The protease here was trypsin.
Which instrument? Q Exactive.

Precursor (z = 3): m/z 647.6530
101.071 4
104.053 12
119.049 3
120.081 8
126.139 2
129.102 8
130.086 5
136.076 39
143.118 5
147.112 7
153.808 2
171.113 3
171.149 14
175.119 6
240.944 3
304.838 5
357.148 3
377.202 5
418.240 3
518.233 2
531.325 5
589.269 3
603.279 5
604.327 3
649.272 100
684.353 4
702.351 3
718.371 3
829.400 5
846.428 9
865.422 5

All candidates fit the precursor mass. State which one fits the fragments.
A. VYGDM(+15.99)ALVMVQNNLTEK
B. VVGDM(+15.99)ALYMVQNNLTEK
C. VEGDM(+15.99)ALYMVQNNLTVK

Option B.

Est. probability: 99%
Peaks accounted for:
  147.11 y1
  377.20 y3
  604.33 y5
  718.37 y6
  846.43 y7
  518.23 b5
  589.27 b6
  702.35 b7
  865.42 b8
  129.10 y1-18
  130.09 y1-17
  829.40 y7-17
  171.15 a2
  357.15 int(QNN)
  101.07 imm Q
  104.05 imm M
  136.08 imm Y